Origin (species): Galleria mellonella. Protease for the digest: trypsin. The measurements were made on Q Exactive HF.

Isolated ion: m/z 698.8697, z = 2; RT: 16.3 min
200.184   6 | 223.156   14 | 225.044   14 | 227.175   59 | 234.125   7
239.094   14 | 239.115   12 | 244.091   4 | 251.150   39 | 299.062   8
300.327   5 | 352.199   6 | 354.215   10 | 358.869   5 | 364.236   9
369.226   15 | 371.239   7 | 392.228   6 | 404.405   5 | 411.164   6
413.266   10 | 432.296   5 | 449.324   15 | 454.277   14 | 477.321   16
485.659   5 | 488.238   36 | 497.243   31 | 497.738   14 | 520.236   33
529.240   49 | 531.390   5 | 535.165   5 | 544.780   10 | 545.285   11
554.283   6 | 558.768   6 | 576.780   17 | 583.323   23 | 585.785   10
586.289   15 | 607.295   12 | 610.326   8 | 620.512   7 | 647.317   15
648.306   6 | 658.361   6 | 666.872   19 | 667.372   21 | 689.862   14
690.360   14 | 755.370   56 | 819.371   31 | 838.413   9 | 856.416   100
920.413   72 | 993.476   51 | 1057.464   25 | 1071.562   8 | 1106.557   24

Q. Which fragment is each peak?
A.
371.24  y3 +PVR
647.32  y5 +EM[+15.9949]
819.37  y7 +GD
920.41  y8 +T
1057.46  y9 +H
529.24  y9(2+)
585.79  y10(2+) +L
227.18  b2 +IL
477.32  b4 +LH
354.22  y3-17
454.28  y4-64
583.32  y5-64
755.37  y7-64
856.42  y8-64
993.48  y9-64
497.24  y9-64(2+)
520.24  y9-18(2+)
1106.56  y10-64
576.78  y10-18(2+)
449.32  a4
666.87  parent-64(2+)
689.86  parent-18(2+)
690.36  parent-17(2+)
352.20  LHT internal
364.24  LLH internal
411.16  HTGD internal
667.37  parent-64(2+) iso1

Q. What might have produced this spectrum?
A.
1. ILLHTGDEM[+15.9949]PVR (confidence 99%)